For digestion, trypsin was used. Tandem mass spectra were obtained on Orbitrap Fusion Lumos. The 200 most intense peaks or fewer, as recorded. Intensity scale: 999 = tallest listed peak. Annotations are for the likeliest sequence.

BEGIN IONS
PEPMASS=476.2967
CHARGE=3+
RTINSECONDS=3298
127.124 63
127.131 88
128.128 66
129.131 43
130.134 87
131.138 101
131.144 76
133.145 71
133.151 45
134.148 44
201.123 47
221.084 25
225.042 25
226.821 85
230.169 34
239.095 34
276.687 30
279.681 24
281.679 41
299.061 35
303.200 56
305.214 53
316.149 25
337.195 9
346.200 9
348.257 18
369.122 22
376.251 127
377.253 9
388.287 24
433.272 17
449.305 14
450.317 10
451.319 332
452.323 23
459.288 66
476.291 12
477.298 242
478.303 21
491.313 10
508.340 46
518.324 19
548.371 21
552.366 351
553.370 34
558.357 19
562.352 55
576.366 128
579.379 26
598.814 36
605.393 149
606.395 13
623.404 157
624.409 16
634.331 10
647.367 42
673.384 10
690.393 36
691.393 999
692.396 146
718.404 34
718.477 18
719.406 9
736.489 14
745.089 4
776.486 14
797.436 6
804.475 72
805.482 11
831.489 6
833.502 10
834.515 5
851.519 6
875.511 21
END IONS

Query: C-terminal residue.
K (lysine).

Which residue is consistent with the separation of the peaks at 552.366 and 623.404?
Difference 71.038, in line with alanine (A) (residue mass 71.037).

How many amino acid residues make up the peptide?
Number of residues: 8.

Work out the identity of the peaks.
691.393 b4+, 552.366 y2+, 451.319 y1+, 623.404 y3+, 605.393 y3-H2O+, 692.396 b4+ isotope, 576.366 b3+, 376.251 b1+, 131.138 reporter, 127.131 reporter, 130.134 reporter, 131.144 reporter, 804.475 b5+, 133.145 reporter, 128.128 reporter, 459.288 b2-H2O+, 127.124 reporter, 303.200 y3-H2O++, 305.214 tag ion, 201.123 internal-TV, 133.151 reporter, 134.148 reporter, 129.131 reporter, 553.370 y2+ isotope, 276.687 y2++, 316.149 internal-TVD, 452.323 y1+ isotope, 548.371 a3+, 875.511 b6+, 558.357 b3-H2O+, 718.477 y4-H2O+, 348.257 a1+, 624.409 y3+ isotope, 449.305 a2+, 736.489 y4+, 776.486 a5+, 606.395 y3-H2O+ isotope, 805.482 b5+ isotope, 833.502 y5-H2O+, 673.384 b4-H2O+, 377.253 b1+ isotope, 851.519 y5+

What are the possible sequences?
{"(+304.21)-ATVDIATK(+304.21)": "99%"}

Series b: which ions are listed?
b1, b3, b4, b5 and b6.

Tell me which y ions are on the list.
y1, y2, y3, y4 and y5.

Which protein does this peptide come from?
Methyl-accepting chemotaxis protein (Bd3092, Q6MIQ9), residues 52 to 59.

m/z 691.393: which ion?
The signal at m/z 691.393 corresponds to b4+, namely the first 4 residues (ATVD), charge 1+.